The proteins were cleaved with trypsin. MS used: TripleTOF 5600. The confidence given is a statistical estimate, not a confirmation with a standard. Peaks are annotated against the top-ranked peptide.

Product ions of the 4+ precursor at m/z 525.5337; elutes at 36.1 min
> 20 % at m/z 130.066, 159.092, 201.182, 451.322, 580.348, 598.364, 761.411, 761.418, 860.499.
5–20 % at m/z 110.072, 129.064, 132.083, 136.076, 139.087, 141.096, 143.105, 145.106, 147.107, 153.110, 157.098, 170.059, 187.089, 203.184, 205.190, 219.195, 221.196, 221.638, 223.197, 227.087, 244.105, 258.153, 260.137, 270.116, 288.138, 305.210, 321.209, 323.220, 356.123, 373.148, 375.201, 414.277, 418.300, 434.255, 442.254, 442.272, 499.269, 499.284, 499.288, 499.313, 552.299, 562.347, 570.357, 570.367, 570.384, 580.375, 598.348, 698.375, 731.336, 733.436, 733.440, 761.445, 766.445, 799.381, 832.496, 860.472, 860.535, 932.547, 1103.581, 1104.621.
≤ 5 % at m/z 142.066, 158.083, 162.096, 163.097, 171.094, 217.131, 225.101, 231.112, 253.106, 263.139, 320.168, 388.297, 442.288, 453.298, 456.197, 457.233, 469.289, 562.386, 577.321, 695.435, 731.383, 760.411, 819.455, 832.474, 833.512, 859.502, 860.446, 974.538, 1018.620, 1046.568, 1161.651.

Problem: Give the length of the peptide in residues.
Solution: Number of residues: 12.

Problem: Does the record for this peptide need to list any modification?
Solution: Yes. What should be reported: an iTRAQ 8-plex tag on the N-terminus and an iTRAQ 8-plex tag on K12.

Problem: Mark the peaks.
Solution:
451.322,y1 +K(+304.21)
766.445,y3 +WE
434.255,y4^2 +T
442.272,b1 +(+304.21)-H
221.638,b1^2
499.288,b2 +G
598.364,b3 +V
761.418,b4 +Y
860.499,b5 +V
1046.568,b6 +W
1103.581,b7 +G
552.299,b7^2
562.347,y2-H2O
580.348,b3-H2O
414.277,a1
570.367,a3
832.496,a5
373.148,WGE internal
110.072,Imm-H
136.076,Imm-Y
159.092,Imm-W
305.210,whole tag

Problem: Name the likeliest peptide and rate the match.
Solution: (+304.21)-HGVYVWGETWEK(+304.21) (confidence 0.99)

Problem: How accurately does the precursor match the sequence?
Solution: Calculated m/z: 525.5347; error: -1.9 ppm.

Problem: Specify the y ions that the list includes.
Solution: y1, y3 and y4.

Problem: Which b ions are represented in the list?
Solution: b1, b2, b3, b4, b5, b6 and b7.